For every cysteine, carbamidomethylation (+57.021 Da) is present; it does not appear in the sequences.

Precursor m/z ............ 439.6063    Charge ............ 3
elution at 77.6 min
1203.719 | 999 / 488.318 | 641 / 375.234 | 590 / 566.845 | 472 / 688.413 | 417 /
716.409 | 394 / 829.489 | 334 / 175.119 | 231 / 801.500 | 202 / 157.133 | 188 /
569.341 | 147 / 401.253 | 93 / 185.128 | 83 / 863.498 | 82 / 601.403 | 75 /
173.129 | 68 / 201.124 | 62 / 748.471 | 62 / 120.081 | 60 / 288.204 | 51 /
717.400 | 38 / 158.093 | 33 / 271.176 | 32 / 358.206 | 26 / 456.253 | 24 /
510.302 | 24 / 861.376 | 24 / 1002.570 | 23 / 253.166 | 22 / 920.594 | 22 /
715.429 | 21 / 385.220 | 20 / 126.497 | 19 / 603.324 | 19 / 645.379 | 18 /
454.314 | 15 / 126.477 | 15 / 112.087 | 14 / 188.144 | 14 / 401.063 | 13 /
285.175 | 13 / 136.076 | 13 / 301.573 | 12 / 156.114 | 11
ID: LALRDFLISLR - 99%
Elemental formula: C61H105N17O15
Calculated monoisotopic mass: 1315.7976 Da
Error: -0.4 ppm
Bond coverage: 10 of 10
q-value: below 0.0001
Species: Sordaria macrospora
Peaks accounted for: {"175.119": "y1+", "288.204": "y2+", "375.234": "y3+", "488.318": "y4+", "601.403": "y5+", "748.471": "y6+", "863.498": "y7+", "510.302": "y8++", "566.845": "y9++", "1203.719": "y10+", "185.128": "b2+", "454.314": "b4+", "569.341": "b5+", "285.175": "b5++", "716.409": "b6+", "829.489": "b7+", "158.093": "y1-NH3+", "271.176": "y2-NH3+", "358.206": "y3-NH3+", "1002.570": "y8-NH3+", "157.133": "a2+", "688.413": "a6+", "801.500": "a7+", "173.129": "int IS-CO", "201.124": "int IS", "385.220": "int LRD", "456.253": "int ALRD", "112.087": "imm. R-NH3", "120.081": "imm. F"}

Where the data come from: Sample source (organism): Sordaria macrospora. Recorded for this sample: strain: R19027 (wild type); genotype: wild type; genome: PRJNA391581; material: mycelium; time: 7 days; medium: BMM liquid medium; method: trypsin digestion, pH 8. The proteins had been digested by trypsin.